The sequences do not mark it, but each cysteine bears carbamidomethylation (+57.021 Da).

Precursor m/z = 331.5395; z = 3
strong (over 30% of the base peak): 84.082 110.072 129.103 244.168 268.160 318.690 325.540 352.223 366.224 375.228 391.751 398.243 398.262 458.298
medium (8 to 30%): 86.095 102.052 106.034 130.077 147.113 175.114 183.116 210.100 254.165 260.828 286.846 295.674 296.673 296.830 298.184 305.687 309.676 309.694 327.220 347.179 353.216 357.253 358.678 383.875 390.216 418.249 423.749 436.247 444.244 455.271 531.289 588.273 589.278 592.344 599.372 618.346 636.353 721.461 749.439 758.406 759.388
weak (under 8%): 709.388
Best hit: RAVAHTLPK
Conf.: 0.98
Alternatives: none in contention
Modifications: none | Elemental formula: C44H77N15O11 | Calculated mass: 991.5927 Da | Share of listed intensity explained: 49% | Protein: Pogo transposable element with ZNF domain (POGZ, Q7Z3K3) | Taxon: Homo sapiens | Observed mass: 991.597 Da | Residues the ladder does not order: R1-V3
Assignments: {"Imm-K-NH3": 84.08, "Imm-L/I": 86.10, "Imm-H": 110.07, "y1-H2O": 129.10, "y1": 147.11, "y2": 244.17, "b5^2": 268.16, "y5^2": 298.18, "b6-H2O^2": 309.68, "p-H2O^3": 325.54, "b3": 327.22, "y3": 357.25, "b7-H2O^2": 366.22, "b7^2": 375.23, "b4": 398.24, "b8^2": 423.75, "y4": 458.30, "b6-H2O": 618.35, "b6": 636.35, "b7": 749.44}

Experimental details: Sample organism: Homo sapiens. enzyme=trypsin. Instrument: TripleTOF 5600.